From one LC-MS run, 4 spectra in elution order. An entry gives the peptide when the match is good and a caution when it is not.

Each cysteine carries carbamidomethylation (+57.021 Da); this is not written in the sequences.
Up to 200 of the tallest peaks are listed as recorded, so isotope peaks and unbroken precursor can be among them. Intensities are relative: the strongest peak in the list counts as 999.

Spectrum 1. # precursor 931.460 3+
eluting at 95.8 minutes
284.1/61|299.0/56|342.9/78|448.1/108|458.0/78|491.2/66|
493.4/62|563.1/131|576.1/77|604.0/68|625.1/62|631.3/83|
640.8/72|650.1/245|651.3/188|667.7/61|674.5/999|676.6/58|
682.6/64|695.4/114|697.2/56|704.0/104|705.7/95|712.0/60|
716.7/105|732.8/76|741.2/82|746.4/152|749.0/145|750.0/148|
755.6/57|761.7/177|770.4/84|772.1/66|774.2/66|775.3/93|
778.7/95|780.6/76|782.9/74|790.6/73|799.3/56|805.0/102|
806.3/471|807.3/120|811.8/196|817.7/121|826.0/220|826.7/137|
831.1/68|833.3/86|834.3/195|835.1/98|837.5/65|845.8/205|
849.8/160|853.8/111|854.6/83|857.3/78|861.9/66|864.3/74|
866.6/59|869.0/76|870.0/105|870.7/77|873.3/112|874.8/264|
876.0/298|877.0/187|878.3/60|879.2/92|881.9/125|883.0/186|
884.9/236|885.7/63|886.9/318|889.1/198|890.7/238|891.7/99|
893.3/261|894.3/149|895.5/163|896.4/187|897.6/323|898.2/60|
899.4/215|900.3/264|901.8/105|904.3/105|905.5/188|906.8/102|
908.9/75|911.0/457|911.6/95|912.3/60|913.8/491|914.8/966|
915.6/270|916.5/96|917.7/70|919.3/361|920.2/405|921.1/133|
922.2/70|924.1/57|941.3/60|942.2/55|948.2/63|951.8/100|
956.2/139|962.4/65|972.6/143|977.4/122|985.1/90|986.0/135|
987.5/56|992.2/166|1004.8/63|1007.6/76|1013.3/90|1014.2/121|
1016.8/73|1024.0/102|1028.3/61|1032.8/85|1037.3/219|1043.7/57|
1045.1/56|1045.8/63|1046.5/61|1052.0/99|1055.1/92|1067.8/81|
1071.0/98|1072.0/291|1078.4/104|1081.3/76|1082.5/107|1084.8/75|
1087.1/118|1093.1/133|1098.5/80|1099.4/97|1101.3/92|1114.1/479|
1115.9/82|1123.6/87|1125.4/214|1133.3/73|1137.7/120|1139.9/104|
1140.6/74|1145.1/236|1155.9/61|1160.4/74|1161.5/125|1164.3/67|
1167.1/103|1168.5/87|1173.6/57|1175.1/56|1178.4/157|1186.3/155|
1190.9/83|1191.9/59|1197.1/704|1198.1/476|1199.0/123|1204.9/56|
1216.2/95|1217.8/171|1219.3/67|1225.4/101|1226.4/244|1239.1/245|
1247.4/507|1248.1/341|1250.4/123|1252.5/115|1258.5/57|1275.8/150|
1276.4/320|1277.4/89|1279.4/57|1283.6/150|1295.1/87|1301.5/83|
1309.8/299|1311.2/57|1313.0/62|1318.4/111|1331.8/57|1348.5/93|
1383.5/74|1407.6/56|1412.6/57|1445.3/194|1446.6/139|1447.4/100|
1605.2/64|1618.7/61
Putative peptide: unidentified

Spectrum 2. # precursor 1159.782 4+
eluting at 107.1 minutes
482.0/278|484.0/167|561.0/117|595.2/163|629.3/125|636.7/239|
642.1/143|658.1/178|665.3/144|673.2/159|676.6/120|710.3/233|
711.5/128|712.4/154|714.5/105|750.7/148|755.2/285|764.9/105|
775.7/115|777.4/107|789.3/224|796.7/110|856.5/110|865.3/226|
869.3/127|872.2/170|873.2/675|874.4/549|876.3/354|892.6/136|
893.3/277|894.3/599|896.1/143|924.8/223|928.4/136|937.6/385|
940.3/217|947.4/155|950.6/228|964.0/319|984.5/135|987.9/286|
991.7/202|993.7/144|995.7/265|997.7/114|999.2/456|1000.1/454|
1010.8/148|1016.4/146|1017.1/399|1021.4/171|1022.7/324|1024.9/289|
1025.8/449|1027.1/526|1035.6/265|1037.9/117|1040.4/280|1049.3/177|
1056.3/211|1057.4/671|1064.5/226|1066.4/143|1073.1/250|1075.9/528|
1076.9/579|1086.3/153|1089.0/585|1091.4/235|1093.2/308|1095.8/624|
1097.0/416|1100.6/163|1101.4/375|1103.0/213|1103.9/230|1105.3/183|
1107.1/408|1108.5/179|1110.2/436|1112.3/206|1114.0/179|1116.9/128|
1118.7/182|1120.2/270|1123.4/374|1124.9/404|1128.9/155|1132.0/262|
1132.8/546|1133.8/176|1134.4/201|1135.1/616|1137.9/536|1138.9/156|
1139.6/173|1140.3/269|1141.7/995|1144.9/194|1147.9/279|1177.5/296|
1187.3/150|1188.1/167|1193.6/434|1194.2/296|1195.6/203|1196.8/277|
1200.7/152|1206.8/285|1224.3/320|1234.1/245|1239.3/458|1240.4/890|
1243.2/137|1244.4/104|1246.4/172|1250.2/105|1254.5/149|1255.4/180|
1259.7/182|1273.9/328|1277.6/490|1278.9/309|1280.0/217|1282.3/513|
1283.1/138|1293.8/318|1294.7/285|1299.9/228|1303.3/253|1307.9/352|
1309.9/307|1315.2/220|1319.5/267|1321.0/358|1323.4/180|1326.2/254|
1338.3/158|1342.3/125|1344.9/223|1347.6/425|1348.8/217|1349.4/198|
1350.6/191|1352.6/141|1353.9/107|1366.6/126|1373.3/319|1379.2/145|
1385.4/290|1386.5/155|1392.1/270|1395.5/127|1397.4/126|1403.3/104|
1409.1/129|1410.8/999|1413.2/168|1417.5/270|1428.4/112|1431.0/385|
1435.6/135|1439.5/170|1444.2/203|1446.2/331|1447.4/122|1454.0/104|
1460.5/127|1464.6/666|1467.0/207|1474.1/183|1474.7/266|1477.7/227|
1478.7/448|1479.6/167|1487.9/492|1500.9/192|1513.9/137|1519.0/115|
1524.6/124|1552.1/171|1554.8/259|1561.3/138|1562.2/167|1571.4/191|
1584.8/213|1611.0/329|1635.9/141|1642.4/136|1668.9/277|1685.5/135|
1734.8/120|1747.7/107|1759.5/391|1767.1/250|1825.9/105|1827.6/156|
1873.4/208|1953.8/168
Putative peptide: VSDCVVEPYNTTLAVNQLVENTDHTFCLDNEALYDICFR selected as M+1
Reliability: 55%
Close rivals: VSDCVVEPYNTTLAVN[Deamidated]QLVENTDHTFCLDNEALYDICFR (10%); VSDCVVEPYNTTLAVNQLVEN[Deamidated]TDHTFCLDNEALYDICFR (5%); VSDCVVEPYNTTLAVNQ[Deamidated]LVENTDHTFCLDNEALYDICFR (5%); other (25%)
Fragment matches (top candidate): 482.0: y3, 595.2: y4, 710.3: y5, 873.2: y6, 1057.4: y8, 1373.3: y22++, 1635.9: y27++, 561.0: b5, 789.3: b7, 1049.3: b9, 1478.7: b13, 1224.3: b22++, 1474.1: b26++, 1611.0: b28++, 1246.4: b11-H2O, 1460.5: b13-H2O, 1479.6: b13 M+1

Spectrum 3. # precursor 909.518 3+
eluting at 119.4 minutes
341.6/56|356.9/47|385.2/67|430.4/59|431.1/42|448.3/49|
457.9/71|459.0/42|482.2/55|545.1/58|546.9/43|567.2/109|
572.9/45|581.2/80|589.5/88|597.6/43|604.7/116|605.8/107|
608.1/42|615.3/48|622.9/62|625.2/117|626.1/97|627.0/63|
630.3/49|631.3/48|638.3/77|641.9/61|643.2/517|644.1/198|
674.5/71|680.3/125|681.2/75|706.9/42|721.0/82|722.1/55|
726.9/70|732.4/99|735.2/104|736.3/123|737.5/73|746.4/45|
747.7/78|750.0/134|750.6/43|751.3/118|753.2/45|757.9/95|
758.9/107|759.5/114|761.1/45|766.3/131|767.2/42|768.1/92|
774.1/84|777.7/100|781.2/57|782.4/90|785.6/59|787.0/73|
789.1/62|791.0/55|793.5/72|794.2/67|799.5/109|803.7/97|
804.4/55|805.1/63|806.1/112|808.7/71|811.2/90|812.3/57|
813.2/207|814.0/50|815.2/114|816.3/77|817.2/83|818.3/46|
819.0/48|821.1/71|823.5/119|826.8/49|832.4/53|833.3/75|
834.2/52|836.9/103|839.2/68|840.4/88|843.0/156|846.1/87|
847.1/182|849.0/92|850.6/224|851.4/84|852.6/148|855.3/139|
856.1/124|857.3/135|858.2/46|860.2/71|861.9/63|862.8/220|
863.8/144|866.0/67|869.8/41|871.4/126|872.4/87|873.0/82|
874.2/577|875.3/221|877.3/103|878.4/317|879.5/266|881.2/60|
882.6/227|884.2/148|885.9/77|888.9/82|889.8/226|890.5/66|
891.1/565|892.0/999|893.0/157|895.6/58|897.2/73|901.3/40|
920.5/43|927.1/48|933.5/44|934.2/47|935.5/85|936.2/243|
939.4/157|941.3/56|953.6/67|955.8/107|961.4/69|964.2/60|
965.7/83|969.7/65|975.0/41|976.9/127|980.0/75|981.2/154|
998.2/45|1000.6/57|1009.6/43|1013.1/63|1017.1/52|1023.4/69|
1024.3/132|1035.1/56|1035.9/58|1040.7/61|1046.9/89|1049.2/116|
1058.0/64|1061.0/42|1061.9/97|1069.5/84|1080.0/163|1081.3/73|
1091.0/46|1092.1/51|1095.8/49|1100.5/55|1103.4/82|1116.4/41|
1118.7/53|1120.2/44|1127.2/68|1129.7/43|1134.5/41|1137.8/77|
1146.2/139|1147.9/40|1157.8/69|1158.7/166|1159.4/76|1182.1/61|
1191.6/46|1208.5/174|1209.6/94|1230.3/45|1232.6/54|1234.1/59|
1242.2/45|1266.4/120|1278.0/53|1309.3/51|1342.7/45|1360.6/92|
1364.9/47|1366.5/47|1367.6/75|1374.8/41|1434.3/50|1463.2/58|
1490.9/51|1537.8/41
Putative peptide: none found

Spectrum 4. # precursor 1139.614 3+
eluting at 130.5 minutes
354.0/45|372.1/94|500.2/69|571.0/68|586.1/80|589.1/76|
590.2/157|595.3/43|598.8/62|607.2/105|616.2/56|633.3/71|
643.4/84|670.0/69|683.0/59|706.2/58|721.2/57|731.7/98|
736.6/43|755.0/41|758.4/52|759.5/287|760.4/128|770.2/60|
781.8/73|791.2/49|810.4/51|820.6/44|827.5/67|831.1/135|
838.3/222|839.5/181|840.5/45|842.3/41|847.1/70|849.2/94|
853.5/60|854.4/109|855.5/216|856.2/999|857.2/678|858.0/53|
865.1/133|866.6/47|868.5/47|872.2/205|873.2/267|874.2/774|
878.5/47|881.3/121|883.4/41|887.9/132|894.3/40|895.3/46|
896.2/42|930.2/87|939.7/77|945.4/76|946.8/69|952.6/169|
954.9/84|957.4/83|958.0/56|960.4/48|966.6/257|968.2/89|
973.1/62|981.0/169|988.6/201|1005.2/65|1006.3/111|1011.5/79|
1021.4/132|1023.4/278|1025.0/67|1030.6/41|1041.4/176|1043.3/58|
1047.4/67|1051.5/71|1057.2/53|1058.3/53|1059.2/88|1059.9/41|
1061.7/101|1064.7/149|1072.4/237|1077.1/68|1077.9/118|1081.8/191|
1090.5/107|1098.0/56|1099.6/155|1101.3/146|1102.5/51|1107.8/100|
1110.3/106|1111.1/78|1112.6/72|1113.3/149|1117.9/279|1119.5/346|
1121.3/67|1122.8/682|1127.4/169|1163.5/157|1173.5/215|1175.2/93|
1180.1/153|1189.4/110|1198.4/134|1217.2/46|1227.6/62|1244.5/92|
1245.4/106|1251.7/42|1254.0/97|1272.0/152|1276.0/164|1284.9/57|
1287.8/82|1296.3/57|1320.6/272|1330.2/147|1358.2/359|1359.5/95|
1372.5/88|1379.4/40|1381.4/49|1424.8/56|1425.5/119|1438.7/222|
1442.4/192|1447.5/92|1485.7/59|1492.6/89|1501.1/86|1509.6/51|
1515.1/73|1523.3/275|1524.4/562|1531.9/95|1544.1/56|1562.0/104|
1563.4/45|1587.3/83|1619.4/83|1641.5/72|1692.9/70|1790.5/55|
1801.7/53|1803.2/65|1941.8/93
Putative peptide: GSGAVPTPQLIIGELEQQLLQANPILEAFGNAK
Reliability: 85%
Close rivals: other (15%)
Monoisotopic mass: 3415.8351 Da
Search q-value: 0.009
Fragment matches: 607.2: y6, 849.2: y8, 1173.5: y11, 1244.5: y12, 1372.5: y13, 1485.7: y14, 1523.3: y28++, 372.1: b5, 1021.4: b11, 1320.6: b14, 966.6: b19++, 1023.4: b20++, 1122.8: b22++, 1284.9: b25++

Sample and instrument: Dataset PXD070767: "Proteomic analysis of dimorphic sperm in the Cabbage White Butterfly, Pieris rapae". Derived from Pieris rapae rapae. Sample conditions: health: wild-caught adult male. Protease: trypsin. Instrument = Orbitrap Fusion Lumos; fragmentation = CID. Expect fragment mass errors of up to 0.5 m/z.